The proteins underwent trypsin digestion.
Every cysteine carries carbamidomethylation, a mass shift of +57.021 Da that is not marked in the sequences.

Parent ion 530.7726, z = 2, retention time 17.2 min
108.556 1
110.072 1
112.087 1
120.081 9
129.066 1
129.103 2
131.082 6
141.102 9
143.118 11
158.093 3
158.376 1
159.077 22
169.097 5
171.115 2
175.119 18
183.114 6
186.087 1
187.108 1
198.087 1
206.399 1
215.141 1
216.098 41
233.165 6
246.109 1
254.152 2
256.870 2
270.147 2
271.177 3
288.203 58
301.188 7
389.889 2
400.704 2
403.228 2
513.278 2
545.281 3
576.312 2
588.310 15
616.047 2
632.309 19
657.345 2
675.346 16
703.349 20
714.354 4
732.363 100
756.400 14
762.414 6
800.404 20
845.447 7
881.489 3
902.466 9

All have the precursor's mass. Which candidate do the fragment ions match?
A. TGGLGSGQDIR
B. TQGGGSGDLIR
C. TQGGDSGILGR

A fits best. Matched b and y ions by option: 10 for A, 2 for B and 1 for C.

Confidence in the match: near certain, 99%
Peak labels: 732.363 [y7+], 288.203 [y2+], 216.098 [b3+], 159.077 [b2+], 175.119 [y1+], 675.346 [y6+], 588.310 [y5+], 902.466 [y9+], 845.447 [y8+], 131.082 [a2+], 714.354 [y7-H2O+], 271.177 [y2-NH3+], 158.093 [y1-NH3+], 513.278 [y4-H2O+], 403.228 [y3+], 186.087 [GQ internal], 198.087 [b3-H2O+], 112.087 [R-NH3 immonium]